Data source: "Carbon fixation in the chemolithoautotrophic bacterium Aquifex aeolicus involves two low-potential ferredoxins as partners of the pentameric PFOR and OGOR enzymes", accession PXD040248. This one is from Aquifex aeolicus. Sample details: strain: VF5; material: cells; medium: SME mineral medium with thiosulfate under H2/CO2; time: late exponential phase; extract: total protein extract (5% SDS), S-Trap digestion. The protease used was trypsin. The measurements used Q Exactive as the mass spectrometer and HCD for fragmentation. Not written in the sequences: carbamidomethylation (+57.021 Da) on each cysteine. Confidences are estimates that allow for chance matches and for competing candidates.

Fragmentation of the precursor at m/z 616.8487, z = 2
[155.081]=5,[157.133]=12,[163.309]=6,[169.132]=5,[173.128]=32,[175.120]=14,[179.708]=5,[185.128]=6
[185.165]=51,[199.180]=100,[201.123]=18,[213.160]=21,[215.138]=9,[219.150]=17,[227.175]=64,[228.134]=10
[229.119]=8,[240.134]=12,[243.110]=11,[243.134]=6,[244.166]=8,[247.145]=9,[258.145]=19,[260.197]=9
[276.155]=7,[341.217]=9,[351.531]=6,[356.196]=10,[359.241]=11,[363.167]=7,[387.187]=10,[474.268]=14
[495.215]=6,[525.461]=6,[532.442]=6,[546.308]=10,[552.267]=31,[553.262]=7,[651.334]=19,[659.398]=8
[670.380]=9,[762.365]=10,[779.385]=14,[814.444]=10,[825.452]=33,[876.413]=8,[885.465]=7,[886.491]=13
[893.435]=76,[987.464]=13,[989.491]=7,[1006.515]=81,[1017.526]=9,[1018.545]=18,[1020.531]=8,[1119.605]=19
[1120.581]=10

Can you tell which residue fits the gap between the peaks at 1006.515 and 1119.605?
The gap is 113.090, which matches leucine or isoleucine (L/I), residue mass 113.084.

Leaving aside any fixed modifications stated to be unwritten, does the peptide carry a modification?
No modifications to list.

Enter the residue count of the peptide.
10 residues in total.

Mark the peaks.
* 276.155 = y2
* 552.267 = y4
* 651.334 = y5
* 779.385 = y6
* 893.435 = y7
* 1006.515 = y8
* 1119.605 = y9
* 227.175 = b2
* 258.145 = y2-H2O
* 387.187 = y3-H2O
* 762.365 = y6-NH3
* 876.413 = y7-NH3
* 989.491 = y8-NH3
* 199.180 = a2
* 219.150 = internal-VF-CO
* 228.134 = internal-IN
* 243.110 = internal-NQ
* 247.145 = internal-VF
* 341.217 = internal-LIN

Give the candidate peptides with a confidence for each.
ILINQVFEEK
Probability correct: 99%

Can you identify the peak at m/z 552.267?
Peak at m/z 552.267, assigned y4: the last 4 residues (FEEK), charge 1+.